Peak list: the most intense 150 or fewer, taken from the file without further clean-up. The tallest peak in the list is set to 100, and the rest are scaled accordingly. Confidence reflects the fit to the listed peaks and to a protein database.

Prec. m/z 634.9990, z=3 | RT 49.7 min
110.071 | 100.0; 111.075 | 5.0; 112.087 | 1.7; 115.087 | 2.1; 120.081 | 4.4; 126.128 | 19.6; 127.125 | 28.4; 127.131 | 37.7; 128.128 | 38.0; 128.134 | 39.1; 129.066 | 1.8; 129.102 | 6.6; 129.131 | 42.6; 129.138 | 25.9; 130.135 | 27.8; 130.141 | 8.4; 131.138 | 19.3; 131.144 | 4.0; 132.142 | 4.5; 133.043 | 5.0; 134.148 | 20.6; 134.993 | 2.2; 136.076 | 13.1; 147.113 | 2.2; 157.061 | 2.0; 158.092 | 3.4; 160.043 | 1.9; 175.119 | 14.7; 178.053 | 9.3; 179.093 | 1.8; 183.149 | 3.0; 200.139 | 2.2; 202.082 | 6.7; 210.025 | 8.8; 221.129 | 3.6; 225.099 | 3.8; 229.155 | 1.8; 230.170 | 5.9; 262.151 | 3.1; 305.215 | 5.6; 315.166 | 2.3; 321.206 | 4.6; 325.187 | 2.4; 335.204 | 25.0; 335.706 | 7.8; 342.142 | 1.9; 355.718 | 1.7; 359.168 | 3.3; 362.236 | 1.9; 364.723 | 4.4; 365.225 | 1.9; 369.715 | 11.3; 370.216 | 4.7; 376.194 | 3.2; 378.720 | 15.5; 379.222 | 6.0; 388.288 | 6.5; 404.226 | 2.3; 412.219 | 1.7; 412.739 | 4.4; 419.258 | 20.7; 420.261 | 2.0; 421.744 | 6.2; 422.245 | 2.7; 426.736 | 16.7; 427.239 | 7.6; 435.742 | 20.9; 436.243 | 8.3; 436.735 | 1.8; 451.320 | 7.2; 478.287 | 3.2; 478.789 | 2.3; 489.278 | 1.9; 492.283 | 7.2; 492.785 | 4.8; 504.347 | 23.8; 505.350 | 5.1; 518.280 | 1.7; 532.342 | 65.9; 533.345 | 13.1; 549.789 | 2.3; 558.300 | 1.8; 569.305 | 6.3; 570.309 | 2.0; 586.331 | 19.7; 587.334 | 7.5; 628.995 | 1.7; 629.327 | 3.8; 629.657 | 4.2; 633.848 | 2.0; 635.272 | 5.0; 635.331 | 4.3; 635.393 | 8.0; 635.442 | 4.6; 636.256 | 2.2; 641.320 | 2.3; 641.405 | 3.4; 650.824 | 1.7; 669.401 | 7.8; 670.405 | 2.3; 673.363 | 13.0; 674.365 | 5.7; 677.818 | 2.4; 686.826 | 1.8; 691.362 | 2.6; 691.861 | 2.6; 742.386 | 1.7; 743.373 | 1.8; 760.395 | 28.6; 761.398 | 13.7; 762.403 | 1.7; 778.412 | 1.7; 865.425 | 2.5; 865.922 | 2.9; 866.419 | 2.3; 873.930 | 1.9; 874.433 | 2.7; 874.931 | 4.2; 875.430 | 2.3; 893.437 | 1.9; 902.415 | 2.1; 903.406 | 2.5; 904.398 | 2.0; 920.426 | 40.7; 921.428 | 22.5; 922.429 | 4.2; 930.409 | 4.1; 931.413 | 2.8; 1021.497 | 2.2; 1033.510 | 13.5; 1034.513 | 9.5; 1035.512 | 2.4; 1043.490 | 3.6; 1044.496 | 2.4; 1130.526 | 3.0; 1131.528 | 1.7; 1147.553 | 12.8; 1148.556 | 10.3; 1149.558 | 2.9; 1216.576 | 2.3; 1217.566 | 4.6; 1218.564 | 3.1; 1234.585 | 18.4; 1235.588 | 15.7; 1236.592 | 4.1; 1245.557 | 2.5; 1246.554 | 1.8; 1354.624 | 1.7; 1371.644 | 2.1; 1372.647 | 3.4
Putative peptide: (tmtpro)-GGIHSNLC(cam)SSPLNSR
Confidence: 0.99
Not ruled out: -
Molecular formula: C72[13C]7H132N24[15N]2O26S | Monoisotopic mass: 1901.9702 Da | Precursor error: +2.6 ppm | Bond coverage: 14 of 14 | From protein: Baculoviral IAP repeat-containing protein 2 (Birc2, Q62210) | Location: 144-158 | Neutral mass: 1901.975 Da
Matched peaks: imm. H 110.071, b3+ 532.342, tag reporter 129.131, y8+ 920.426, tag reporter 128.134, tag reporter 128.128, tag reporter 127.131, y7+ 760.395, tag reporter 127.125, tag reporter 130.135, tag reporter 129.138, b4++ 335.204, a3+ 504.347, y8+ isotope 921.428, b6++ 435.742, b2+ 419.258, tag reporter 134.148, y5+ 586.331, tag reporter 126.128, tag reporter 131.138, y11+ 1234.585, b6-H2O++ 426.736, y11+ isotope 1235.588, b5++ 378.720, y1+ 175.119, y7+ isotope 761.398, y9+ 1033.510, b3+ isotope 533.345, y6+ 673.363, y10+ 1147.553, b5-H2O++ 369.715, y10+ isotope 1148.556, y9+ isotope 1034.513, tag reporter 130.141, b6++ isotope 436.243, b4+ 669.401, b4++ isotope 335.706, b6-H2O++ isotope 427.239, y5+ isotope 587.334, b7++ 492.283, internal SN 202.082, y5-NH3+ 569.305, b5++ isotope 379.222, y6+ isotope 674.365, cleaved tag 305.215, a3+ isotope 505.350, imm. C(cam) 133.043, imm. H isotope 111.075, b7++ isotope 492.785, b5-H2O++ isotope 370.216, y11-NH3+ 1217.566, tag reporter 132.142, y8+ 2nd isotope 922.429, p-NH3+++ isotope 629.657, y11+ 2nd isotope 1236.592, tag reporter 131.144, p-NH3+++ 629.327, internal HS 225.099, a4+ 641.405, y12+ isotope 1372.647, y1-NH3+ 158.092, y3-NH3+ 359.168, y3+ 376.194, y11-NH3+ isotope 1218.564, y2+ 262.151, y10-NH3+ 1130.526, y10+ 2nd isotope 1149.558, y8-NH3+ 903.406, y9+ 2nd isotope 1035.512, internal PLN 325.187, y12-NH3++ 677.818, internal SNL 315.166, y11-H2O+ 1216.576, b4+ isotope 670.405, y8-H2O+ 902.415, y12+ 1371.644, b2+ isotope 420.261, y5-NH3+ isotope 570.309, b1+ 362.236, y4+ 489.278, y7-NH3+ 743.373, b10-NH3++ 650.824, p-H2O+++ 628.995, y7-H2O+ 742.386, internal SPLN 412.219, y10-NH3+ isotope 1131.528, y12-NH3+ 1354.624, imm. R-NH3 112.087, y7+ 2nd isotope 762.403

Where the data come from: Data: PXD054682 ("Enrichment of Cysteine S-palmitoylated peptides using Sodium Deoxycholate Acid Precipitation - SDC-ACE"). The study's record names Acyrthosiphon pisum and Mus musculus. Experimental condition: material: tissue membrane protein fraction (pooled TMT mix of six tissues); tmt channels: kidney, heart, brain, liver, brown adipose tissue, white adipose tissue (2 replicates each), tissue mixture; extract: SDC-ACE enriched de-palmitoylated peptides; method: TMTpro labelling, high pH RP fractionation, Orbitrap Exploris 480, HCD; fraction: high pH fraction 05. Proteolysis was carried out with trypsin. Fragmentation method: HCD.